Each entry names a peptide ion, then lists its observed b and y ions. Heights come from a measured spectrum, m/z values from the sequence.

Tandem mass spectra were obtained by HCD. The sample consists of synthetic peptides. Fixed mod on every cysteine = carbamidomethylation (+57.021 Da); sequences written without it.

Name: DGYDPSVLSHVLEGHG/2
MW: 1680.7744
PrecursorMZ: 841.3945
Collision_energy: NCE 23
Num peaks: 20
213.098 4 y2
270.120 9 y3
336.119 9 b3
399.162 8 y4
451.146 26 b4
512.246 6 y5
611.315 5 y6
616.325 100 y12++
673.839 27 y13++
734.299 5 b7
748.374 8 y7
755.370 8 y14++
783.881 22 y15++
803.878 21 b15++
835.406 20 y8
847.383 6 b8
948.490 18 y9
1134.590 4 y11
1231.643 21 y12
1412.669 4 b13

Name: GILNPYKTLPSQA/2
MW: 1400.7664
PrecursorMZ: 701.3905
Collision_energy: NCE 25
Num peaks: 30
171.113 17 b2
218.114 15 y2
284.197 29 b3
305.146 5 y3
393.729 1 b7++
398.240 29 b4
402.198 100 y4
444.253 1 b8++
454.248 1 y8++
495.293 3 b5
500.795 1 b9++
502.774 22 y9++
515.282 8 y5
549.321 3 b10++
559.796 17 y10++
592.837 2 b11++
616.330 8 y6
616.338 8 y11++
656.867 5 b12++
658.356 2 b6
744.425 4 y7
786.451 2 b7
887.499 6 b8
907.488 5 y8
1000.583 75 b9
1004.541 87 y9
1097.635 1 b10
1118.584 19 y10
1184.667 9 b11
1231.668 2 y11

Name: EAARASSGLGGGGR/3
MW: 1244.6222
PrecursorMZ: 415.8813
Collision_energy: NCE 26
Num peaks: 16
173.595 3 y4++
175.119 8 y1
202.106 3 y5++
232.140 2 y2
258.648 3 y6++
289.162 14 y3
346.183 16 y4
403.205 100 y5
428.225 2 b4
487.760 2 y11++
516.289 3 y6
523.279 7 y12++
558.797 3 y13++
573.310 7 y7
730.348 29 b8
843.432 3 b9

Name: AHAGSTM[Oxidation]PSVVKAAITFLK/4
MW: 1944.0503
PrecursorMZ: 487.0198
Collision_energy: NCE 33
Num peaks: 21
147.113 83 y1
204.136 6 y3++
209.103 95 b2
260.197 63 y2
280.140 28 b3
311.202 5 y5++
337.162 29 b4
407.265 18 y3
446.287 18 y8++
495.821 9 y9++
508.313 39 y4
525.242 55 b6
545.355 6 y10++
588.871 32 y11++
621.397 18 y5
637.398 100 y12++
672.277 7 b7
692.434 32 y6
763.471 63 y7
891.566 53 y8
990.635 26 y9

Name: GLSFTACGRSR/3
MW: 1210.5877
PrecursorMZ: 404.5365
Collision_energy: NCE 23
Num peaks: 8
171.113 9 b2
175.119 4 y1
238.140 1 y4++
258.145 2 b3
353.674 3 y6++
404.198 34 y7++
477.732 17 y8++
521.248 100 y9++

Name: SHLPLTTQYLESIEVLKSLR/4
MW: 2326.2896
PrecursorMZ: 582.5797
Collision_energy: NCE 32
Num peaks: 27
175.119 39 y1
225.098 55 b2
282.180 18 y7+++
325.187 8 b6++
338.182 100 b3
358.245 9 y6++
375.235 37 y3
375.711 7 b7++
422.766 13 y7++
479.308 17 y8++
503.330 36 y4
521.272 8 b9++
522.824 52 y9++
548.319 42 b5
587.346 86 y10++
616.414 55 y5
643.888 78 y11++
649.367 23 b6
715.482 31 y6
725.419 65 y12++
742.393 26 b13++
750.414 10 b7
844.525 70 y7
878.473 25 b8
957.609 14 y8
1044.641 33 y9
1173.684 24 y10

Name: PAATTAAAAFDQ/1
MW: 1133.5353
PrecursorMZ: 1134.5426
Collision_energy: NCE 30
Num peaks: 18
147.076 11 y1
169.097 33 b2
240.134 86 b3
262.103 21 y2
341.182 81 b4
409.172 20 y3
442.230 45 b5
480.209 11 y4
513.267 85 b6
551.246 10 y5
584.304 100 b7
622.283 11 y6
655.341 93 b8
693.320 6 y7
726.378 63 b9
794.368 3 y8
873.446 11 b10
988.473 22 b11

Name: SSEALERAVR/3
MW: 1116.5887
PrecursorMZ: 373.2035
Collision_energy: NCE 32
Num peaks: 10
175.071 11 b2
175.119 25 y1
251.166 11 y4++
274.187 3 y2
315.688 8 y5++
345.224 6 y3
372.230 16 y6++
407.748 84 y7++
472.270 100 y8++
515.786 72 y9++